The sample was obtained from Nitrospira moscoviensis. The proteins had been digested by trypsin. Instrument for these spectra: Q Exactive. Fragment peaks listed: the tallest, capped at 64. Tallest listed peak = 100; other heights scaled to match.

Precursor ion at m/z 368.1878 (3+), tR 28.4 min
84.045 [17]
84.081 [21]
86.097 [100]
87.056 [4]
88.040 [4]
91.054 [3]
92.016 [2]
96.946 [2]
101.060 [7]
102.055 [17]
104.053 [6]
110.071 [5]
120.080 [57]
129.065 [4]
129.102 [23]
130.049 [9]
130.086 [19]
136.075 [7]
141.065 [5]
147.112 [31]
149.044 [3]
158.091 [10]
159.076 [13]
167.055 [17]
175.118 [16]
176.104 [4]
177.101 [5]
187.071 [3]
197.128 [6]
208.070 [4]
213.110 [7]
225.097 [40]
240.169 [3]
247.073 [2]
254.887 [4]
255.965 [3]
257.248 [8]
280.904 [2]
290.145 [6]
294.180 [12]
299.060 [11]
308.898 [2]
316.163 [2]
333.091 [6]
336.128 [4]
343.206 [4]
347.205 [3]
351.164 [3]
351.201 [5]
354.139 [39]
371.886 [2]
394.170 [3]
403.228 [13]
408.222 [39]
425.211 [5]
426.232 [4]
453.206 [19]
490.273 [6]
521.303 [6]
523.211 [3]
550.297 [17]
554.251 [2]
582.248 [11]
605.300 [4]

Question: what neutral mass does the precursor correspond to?
In daltons, 1101.542, from (m/z − 1.00728) × 3.

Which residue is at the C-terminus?
Lysine, symbol K.

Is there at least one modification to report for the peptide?
Negative.

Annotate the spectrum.
147.112 y1
294.180 y2
351.201 y3
176.104 y3++
408.222 y4
521.303 y5
225.097 b2
354.139 b3
453.206 b4
582.248 b5
129.102 y1-H2O
130.086 y1-NH3
336.128 b3-H2O
425.211 a4
554.251 a5
84.045 immonium E-H2O
84.081 immonium K-NH3
86.097 immonium L/I
102.055 immonium E
110.071 immonium H
120.080 immonium F

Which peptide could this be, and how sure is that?
SHEVEIGGFK
Certainty: 99%
Could also be: none

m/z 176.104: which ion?
mz=176.104; ion=y3++; description=the last 3 residues (GFK), charge 2+